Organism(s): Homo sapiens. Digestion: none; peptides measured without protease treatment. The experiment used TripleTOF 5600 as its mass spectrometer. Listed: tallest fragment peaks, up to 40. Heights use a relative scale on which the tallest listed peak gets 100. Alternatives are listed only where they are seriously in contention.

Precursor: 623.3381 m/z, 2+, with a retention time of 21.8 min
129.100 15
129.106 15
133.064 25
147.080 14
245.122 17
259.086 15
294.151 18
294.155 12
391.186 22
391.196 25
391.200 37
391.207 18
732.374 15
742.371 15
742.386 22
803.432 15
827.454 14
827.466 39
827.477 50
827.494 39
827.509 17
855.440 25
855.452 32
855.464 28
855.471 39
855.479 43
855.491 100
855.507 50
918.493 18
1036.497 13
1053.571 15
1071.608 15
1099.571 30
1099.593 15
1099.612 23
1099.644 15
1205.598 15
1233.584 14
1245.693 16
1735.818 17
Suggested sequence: DGVVRGASIPFQ - fairly high
Modifications: none; Chemical formula: C55H88N16O17; Calculated monoisotopic mass: 1244.6513 Da; Precursor mass error: +8.3 ppm; Explained intensity: 20%; Bonds covered: 4 of 11; Source protein: Calcium-binding and coiled-coil domain-containing protein 2 (CALCOCO2, Q13137); Taxon: Homo sapiens; Measured neutral mass: 1244.662 Da; Order not shown by the fragments: D1-S8
Labelled peaks: a9 (827.477), b9 (855.471), y3 (391.196), b8 (742.386), y2 (294.151), a11 (1071.608), b11 (1099.593), y1 (147.080)